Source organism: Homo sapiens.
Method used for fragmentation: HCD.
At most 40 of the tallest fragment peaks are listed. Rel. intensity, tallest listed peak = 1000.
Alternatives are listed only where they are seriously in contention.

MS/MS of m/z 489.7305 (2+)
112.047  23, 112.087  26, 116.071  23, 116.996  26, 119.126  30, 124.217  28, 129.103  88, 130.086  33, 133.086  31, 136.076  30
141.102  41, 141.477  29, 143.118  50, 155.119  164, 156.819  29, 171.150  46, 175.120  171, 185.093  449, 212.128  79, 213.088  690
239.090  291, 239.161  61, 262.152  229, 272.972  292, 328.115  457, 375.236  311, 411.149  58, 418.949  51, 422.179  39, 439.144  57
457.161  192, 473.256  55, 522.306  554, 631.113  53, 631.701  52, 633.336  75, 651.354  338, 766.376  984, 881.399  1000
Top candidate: PDDEFLSR [0.99]
Molecular formula: C42H63N11O16
Theoretical neutral mass: 977.4454 Da
Matched intensity: 76%
Bonds covered: 7 of 7
Source protein: Paraneoplastic antigen-like protein 5 (PNMA5, Q96PV4)
Position in protein: 98-105
Precursor neutral mass: 977.446 Da
Residues the ladder does not order: none
Fragment annotation:
112.047  23 ?, 112.087  26 immonium R-NH3, 116.071  23 ?, 116.996  26 ?, 119.126  30 ?, 124.217  28 ?, 129.103  88 ?, 130.086  33 ?, 133.086  31 ?, 136.076  30 ?
141.102  41 ?, 141.477  29 ?, 143.118  50 ?, 155.119  164 ?, 156.819  29 ?, 171.150  46 ?, 175.120  171 y1, 185.093  449 a2, 212.128  79 ?, 213.088  690 b2
239.090  291 ?, 239.161  61 ?, 262.152  229 y2, 272.972  292 ?, 328.115  457 b3, 375.236  311 y3, 411.149  58 ?, 418.949  51 ?, 422.179  39 ?, 439.144  57 b4-H2O
457.161  192 b4, 473.256  55 ?, 522.306  554 y4, 631.113  53 ?, 631.701  52 ?, 633.336  75 y5-H2O, 651.354  338 y5, 766.376  984 y6, 881.399  1000 y7